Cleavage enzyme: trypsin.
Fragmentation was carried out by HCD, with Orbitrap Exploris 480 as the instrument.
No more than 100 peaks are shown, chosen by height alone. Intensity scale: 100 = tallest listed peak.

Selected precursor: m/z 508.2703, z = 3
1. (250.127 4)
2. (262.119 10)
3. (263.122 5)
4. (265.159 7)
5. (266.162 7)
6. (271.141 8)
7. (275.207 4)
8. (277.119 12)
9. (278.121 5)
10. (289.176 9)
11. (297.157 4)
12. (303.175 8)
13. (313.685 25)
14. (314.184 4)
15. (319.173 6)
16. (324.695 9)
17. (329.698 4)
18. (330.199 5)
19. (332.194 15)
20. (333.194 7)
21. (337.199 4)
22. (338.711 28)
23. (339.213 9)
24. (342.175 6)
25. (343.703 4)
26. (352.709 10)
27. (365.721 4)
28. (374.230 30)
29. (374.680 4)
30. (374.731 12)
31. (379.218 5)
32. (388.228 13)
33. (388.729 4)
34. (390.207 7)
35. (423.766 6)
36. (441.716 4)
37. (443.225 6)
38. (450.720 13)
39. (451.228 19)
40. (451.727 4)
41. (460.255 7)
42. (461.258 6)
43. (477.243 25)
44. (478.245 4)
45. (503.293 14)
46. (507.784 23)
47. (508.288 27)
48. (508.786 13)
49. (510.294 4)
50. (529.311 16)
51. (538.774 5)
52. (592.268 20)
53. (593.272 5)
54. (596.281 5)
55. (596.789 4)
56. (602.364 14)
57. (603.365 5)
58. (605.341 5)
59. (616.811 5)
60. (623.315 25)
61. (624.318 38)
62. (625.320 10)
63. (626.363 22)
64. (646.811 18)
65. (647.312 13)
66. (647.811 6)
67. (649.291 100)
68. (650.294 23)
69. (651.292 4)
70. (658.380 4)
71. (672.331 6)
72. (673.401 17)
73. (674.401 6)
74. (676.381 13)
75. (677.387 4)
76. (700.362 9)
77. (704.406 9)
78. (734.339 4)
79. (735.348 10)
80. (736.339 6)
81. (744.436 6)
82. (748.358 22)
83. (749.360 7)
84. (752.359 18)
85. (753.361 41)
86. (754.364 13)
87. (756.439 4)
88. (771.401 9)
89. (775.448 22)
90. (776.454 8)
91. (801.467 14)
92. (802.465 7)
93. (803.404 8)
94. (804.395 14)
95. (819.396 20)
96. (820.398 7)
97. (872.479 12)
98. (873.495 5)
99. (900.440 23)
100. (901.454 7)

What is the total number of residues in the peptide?
A total of 15 residues.

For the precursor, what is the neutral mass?
Applying (m/z − 1.00728) × 3 yields 1521.789 Da.

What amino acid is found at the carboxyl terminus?
R, arginine.

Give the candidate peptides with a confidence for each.
HKPELVAVGN[Deamidated]GTGSR
Probability correct: 0.99

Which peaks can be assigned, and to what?
b5++ 303.175; y3+ 319.173; b6-H2O++ 343.703; b6++ 352.709; y8++ 374.680; b7-H2O++ 379.218; b7++ 388.228; b7++ 13C 388.729; y10-NH3++ 451.228; y10-NH3++ 13C 451.727; y5+ 477.243; y5+ 13C 478.245; PELVA internal 510.294; y6+ 592.268; y6+ 13C 593.272; b5+ 605.341; y7+ 649.291; y7+ 13C 650.294; y7+ 13C2 651.292; b6+ 704.406; y8+ 748.358; y8+ 13C 749.360; b7+ 775.448; b7+ 13C 776.454; y9+ 819.396; y9+ 13C 820.398; y10-H2O+ 900.440

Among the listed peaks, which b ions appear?
b5, b6 and b7.

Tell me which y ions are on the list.
y3, y5, y6, y7, y8 and y9.

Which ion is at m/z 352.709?
The ion at m/z 352.709 is b6++, corresponding to the first 6 residues (HKPELV), charge 2+.

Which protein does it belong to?
S1 RNA binding domain protein (MXAN_1391, Q1DCH5), residues 372 to 386.